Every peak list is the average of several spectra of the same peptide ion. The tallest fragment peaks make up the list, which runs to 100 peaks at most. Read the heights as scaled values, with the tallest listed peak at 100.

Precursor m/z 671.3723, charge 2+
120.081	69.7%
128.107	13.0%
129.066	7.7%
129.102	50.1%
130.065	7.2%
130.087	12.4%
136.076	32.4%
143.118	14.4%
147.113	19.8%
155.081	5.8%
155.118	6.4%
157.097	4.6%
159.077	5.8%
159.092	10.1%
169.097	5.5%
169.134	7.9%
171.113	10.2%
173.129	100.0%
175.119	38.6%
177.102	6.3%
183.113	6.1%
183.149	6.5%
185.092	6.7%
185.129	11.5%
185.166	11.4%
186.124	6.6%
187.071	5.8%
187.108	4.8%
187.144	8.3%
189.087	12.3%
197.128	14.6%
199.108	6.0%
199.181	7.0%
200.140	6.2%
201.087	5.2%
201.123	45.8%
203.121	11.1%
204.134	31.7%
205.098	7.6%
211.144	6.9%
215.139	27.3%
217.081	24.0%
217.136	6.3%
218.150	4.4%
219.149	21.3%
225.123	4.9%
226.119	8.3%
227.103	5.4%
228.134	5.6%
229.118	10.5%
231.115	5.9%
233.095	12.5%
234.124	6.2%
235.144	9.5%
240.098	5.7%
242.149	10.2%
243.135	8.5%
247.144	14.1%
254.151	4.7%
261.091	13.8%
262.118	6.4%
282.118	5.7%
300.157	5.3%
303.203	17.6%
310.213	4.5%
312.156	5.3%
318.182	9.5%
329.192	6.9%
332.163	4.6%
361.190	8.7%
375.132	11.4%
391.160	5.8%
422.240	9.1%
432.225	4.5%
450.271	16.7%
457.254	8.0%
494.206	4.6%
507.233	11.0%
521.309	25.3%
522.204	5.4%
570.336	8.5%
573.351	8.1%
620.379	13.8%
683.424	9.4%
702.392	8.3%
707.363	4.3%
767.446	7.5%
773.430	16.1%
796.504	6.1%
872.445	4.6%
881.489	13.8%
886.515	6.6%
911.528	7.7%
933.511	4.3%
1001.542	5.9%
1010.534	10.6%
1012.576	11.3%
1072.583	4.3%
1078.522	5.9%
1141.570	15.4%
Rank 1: SELTDLLLQGPR (90%)
PTMs: none; Monoisotopic mass: 1340.7300 Da; Taxon: Escherichia coli
Annotated peaks: 175.119 is y1, 329.192 is y3, 457.254 is y4, 570.336 is y5, 683.424 is y6, 796.504 is y7, 911.528 is y8, 1012.576 is y9, 217.081 is b2, 312.156 is b3-H2O, 189.087 is a2

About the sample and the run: Taxon: Escherichia coli. Peptide fragmentation: HCD.